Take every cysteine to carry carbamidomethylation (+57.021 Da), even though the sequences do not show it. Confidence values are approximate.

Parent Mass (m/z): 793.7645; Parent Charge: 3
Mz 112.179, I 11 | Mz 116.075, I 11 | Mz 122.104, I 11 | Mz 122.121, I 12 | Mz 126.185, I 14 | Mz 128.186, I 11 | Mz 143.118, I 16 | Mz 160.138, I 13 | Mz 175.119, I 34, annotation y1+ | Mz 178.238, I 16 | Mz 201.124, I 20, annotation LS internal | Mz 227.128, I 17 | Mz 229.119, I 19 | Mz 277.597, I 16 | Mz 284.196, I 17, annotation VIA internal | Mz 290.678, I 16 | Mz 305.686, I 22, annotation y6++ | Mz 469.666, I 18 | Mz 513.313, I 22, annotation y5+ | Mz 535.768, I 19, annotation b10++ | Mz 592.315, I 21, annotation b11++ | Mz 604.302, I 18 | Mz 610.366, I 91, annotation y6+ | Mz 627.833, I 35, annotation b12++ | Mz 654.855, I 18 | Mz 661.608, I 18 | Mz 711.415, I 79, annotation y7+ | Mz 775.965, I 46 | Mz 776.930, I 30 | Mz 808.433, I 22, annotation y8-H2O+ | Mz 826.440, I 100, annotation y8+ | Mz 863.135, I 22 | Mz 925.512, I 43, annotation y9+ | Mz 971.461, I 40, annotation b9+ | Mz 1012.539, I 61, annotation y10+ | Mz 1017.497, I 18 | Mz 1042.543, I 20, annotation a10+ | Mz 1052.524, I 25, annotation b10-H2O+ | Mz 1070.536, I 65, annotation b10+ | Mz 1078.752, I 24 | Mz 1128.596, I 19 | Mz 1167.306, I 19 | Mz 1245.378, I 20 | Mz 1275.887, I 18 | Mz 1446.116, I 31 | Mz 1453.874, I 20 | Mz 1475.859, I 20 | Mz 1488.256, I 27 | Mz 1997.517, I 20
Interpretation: [Formyl]-IKTEDGEGIVIALSVDTPPAAVR
Confidence: tentative
Other candidates: none close
Measured neutral mass: 2378.272 Da

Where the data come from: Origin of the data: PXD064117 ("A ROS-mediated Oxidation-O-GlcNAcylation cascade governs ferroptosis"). Sample origin: Homo sapiens. The digestion used trypsin. Setup: Orbitrap Fusion Lumos, HCD.